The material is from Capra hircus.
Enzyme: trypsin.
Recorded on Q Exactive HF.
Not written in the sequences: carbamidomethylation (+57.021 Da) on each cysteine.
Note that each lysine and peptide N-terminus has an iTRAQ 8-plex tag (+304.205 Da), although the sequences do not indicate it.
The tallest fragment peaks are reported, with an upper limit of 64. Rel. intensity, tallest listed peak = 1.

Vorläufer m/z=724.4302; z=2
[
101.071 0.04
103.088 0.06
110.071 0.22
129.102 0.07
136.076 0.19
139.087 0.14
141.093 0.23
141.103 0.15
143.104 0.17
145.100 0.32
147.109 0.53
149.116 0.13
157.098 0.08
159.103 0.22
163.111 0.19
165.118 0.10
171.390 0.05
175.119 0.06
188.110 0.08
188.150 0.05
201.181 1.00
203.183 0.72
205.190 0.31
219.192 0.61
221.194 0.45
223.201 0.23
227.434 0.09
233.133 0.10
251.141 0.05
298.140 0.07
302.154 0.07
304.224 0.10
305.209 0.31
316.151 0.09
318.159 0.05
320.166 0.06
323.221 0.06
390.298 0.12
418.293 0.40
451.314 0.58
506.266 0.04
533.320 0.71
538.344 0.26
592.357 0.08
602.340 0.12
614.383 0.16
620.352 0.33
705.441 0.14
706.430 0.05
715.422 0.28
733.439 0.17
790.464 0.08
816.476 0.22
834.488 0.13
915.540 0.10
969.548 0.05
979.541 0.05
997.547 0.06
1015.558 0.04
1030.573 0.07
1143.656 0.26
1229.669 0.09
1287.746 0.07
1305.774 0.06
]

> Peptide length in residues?
The peptide has 7 residues.

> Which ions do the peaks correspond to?
451.314 = y1+ +K, 614.383 = y2+ +Y, 715.422 = y3+ +T, 915.540 = y5+ +SL, 1030.573 = y6+ +D, 418.293 = b1+ +L, 533.320 = b2+ +D, 620.352 = b3+ +S, 733.439 = b4+ +L, 834.488 = b5+ +T, 997.547 = b6+ +Y, 602.340 = b3-H2O+, 816.476 = b5-H2O+, 979.541 = b6-H2O+, 390.298 = a1+, 592.357 = a3+, 705.441 = a4+, 969.548 = a6+, 298.140 = int. DSL-H2O, 316.151 = int. DSL, 136.076 = imm(Y), 305.209 = tag ion

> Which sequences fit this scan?
LDSLTYK
Est. probability: 0.99

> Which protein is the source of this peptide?
Chloride channel CLIC-like protein 1 (A0A8C2RAV0), residues 71 to 77 (shared; other genes: 2).

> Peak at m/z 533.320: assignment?
m/z 533.320 is assigned as b2+, that is, the first 2 residues (LD), charge 1+.

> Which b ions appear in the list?
b1, b2, b3, b4, b5 and b6.